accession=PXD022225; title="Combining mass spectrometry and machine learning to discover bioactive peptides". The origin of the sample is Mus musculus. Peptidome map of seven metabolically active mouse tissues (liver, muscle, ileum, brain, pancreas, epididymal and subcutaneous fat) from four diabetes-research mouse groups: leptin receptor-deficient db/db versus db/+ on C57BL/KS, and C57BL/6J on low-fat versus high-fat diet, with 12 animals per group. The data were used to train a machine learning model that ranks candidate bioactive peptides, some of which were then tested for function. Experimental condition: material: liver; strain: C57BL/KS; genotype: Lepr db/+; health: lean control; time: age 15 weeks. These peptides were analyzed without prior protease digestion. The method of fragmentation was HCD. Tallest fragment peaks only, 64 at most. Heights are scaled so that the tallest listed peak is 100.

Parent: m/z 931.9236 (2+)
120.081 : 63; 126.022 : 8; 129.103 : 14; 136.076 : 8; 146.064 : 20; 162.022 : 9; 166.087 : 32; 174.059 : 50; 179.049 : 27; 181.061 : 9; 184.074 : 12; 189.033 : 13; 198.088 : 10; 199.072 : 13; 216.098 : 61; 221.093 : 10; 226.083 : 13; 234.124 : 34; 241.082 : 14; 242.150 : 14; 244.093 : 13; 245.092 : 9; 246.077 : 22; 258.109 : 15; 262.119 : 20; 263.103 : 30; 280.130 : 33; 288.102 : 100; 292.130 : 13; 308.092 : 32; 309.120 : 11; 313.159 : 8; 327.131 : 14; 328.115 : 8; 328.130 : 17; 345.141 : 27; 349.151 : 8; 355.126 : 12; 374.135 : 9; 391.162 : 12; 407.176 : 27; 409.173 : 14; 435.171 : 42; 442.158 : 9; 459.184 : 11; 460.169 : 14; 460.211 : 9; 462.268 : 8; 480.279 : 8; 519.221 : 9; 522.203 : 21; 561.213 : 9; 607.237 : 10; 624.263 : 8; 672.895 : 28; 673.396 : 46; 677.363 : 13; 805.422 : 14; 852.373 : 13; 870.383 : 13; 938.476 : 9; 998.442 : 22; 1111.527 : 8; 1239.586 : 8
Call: [Acetyl]-MNFSGKYQLQSQENF
Confidence: 99%
Alternative assignments: none in contention
Mods: acetylation on the N-terminus
Calculated monoisotopic mass: 1861.8305 Da
Precursor mass error: +1.2 ppm
Bond coverage: 11 of 14
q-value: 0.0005
Protein: Fatty acid-binding protein, liver (Fabp1, P12710)
Neutral mass: 1861.833 Da
Order taken from the database: G5-Y7, S11-Q12
Assignments: [(120.081, "imm. F"), (136.076, "imm. Y"), (146.064, "a1+"), (166.087, "y1+"), (174.059, "b1+"), (198.088, "internal QS-H2O"), (216.098, "internal QS"), (226.083, "internal EN-H2O"), (242.150, "internal QL"), (244.093, "internal EN"), (258.109, "internal QE"), (262.119, "y2-H2O+"), (263.103, "y2-NH3+"), (280.130, "y2+"), (288.102, "b2+"), (292.130, "internal YQ"), (327.131, "internal SQE-H2O"), (345.141, "internal SQE"), (349.151, "internal NFS"), (391.162, "y3-H2O+"), (407.176, "a3+"), (409.173, "y3+"), (435.171, "b3+"), (459.184, "internal SQEN"), (519.221, "y4-H2O+"), (522.203, "b4+"), (561.213, "b5-H2O+"), (607.237, "y5-NH3+"), (624.263, "y5+"), (852.373, "b7-H2O+"), (870.383, "b7+"), (998.442, "b8+"), (1111.527, "b9+"), (1239.586, "b10+")]